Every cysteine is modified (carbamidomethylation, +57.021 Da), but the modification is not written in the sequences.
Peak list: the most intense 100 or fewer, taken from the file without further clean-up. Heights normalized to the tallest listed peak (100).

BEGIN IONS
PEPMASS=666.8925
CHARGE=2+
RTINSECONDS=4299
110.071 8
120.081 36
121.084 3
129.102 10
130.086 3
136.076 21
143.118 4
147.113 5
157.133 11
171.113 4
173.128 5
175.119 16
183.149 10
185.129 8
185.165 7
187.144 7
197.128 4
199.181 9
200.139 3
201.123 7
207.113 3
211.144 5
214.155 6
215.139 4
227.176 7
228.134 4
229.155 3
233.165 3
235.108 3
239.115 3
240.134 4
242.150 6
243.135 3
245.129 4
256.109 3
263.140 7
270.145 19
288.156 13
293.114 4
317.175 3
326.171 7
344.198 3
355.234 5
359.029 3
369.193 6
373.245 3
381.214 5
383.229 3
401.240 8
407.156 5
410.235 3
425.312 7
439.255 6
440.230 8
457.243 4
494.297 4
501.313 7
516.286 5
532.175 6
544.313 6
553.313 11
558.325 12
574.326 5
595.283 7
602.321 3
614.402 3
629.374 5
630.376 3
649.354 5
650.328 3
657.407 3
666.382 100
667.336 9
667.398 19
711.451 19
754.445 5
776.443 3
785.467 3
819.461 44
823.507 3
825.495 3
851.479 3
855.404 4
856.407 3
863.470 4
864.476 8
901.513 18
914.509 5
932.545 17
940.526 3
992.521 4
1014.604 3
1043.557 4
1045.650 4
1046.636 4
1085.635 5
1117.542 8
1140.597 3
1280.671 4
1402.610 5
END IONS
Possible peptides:
1) SSIIIPLDLYAK [98%]
Mods: none; Chemical formula: C63H105N13O18; Theoretical neutral mass: 1331.7701 Da; Mass error: +0.3 ppm; Share of listed intensity explained: 24%; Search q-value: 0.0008; Order taken from the database: S1-I3, P6-D8, Y10-A11
What each peak is: 129.102 -> y1-H2O; 130.086 -> y1-NH3; 136.076 -> Y immonium; 147.113 -> y1; 200.139 -> y2-H2O; 201.123 -> y2-NH3; 270.145 -> b3-H2O; 288.156 -> b3; 326.171 -> int. PLD; 373.245 -> a4; 381.214 -> y3; 383.229 -> b4-H2O; 401.240 -> b4; 410.235 -> y7^2; 439.255 -> int. IPLD; 494.297 -> y4; 602.321 -> int. PLDLY; 819.461 -> y7; 932.545 -> y8

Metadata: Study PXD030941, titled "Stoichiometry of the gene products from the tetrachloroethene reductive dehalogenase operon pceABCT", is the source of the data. The enzyme used for digestion was trypsin. Spectra from Orbitrap Exploris 480.